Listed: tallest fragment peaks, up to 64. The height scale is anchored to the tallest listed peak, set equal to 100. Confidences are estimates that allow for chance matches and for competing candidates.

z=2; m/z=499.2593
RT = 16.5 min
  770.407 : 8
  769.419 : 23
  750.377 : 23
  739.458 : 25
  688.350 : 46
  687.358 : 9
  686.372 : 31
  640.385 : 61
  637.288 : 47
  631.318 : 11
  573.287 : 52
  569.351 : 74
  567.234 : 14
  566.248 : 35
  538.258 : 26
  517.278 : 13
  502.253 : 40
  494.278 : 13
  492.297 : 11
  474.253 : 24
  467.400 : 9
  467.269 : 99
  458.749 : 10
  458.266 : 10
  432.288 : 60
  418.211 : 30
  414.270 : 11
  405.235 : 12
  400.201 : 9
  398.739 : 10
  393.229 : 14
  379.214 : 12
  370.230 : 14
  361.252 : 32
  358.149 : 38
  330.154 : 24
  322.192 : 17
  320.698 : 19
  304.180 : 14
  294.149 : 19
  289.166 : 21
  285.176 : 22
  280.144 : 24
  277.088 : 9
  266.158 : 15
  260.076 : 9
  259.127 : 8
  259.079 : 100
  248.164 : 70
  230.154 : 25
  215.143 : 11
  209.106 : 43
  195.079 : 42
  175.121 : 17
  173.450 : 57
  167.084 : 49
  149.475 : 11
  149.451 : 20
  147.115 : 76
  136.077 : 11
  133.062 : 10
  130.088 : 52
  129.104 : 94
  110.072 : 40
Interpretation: [Gln->pyro-Glu]-QM[Oxidation]VAHALTK (prob. 99%)
Error: -2.2 ppm
Taxon: Fusobacterium nucleatum
Precursor neutral mass: 996.504 Da
Order not fixed by the main ion series: Q1-M2
Annotated peaks:
- y1, 147.115
- y2, 248.164
- y3, 361.252
- y4, 432.288
- y5, 569.351
- y5^2, 285.176
- y6, 640.385
- y6^2, 320.698
- y7, 739.458
- y7^2, 370.230
- b2, 259.079
- b3, 358.149
- b5, 566.248
- b6, 637.288
- b7, 750.377
- y1-H2O, 129.104
- y1-NH3, 130.088
- y2-H2O, 230.154
- y4-H2O, 414.270
- b2-CH4SO, 195.079
- b3-CH4SO, 294.149
- b6-CH4SO, 573.287
- b7-CH4SO, 686.372
- a3, 330.154
- prec-CH4SO^2, 467.269
- int AH, 209.106
- int LT, 215.143
- int AHA, 280.144
- int HAL, 322.192
- int VAHA, 379.214
- int AHAL, 393.229
- Imm-H, 110.072

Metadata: The sample comes from Fusobacterium nucleatum subsp. nucleatum ATCC 23726. The sample: strain: ATCC 23726. Protease for the digest: trypsin. Mass spectrometer: Orbitrap Fusion. Fragmentation method: HCD.